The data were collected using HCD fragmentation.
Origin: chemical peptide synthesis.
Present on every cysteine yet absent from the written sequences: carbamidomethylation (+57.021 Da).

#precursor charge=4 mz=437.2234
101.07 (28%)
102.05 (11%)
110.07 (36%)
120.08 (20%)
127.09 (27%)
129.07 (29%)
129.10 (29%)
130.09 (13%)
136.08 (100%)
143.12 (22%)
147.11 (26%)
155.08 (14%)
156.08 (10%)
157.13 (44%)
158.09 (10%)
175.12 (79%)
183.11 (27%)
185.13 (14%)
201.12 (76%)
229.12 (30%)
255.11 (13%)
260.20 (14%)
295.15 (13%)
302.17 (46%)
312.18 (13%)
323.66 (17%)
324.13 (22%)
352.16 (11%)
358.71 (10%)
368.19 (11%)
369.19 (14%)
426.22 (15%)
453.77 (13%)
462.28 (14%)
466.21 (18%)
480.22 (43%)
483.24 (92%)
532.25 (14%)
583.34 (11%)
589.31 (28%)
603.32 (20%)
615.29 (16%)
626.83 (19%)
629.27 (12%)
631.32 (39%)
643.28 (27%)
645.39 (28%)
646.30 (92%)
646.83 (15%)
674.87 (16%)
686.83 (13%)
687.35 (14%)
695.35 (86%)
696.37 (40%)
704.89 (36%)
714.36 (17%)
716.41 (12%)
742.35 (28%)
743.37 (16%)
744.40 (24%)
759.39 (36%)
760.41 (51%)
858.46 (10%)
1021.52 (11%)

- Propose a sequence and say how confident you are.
  GAVEPDRYVLYGNHR (secure, 99%)

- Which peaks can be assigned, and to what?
  175.12 -> y1 +R, 312.18 -> y2 +H, 426.22 -> y3 +N, 483.24 -> y4 +G, 646.30 -> y5 +Y, 323.66 -> y5^2, 759.39 -> y6 +L, 858.46 -> y7 +V, 1021.52 -> y8 +Y, 589.31 -> y9^2 +R, 646.83 -> y10^2 +D, 695.35 -> y11^2 +P, 129.07 -> b2 +GA, 158.09 -> y1-NH3, 295.15 -> y2-NH3, 466.21 -> y4-NH3, 629.27 -> y5-NH3, 742.35 -> y6-NH3, 686.83 -> y11-NH3^2, 101.07 -> a2, 201.12 -> VE-CO internal, 229.12 -> VE internal, 369.19 -> PDR internal, 532.25 -> PDRY internal, 631.32 -> PDRYV internal, 744.40 -> PDRYVL internal, 102.05 -> imm E, 110.07 -> imm H, 136.08 -> imm Y

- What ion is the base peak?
  m/z 136.08 = imm Y; the immonium ion of tyrosine.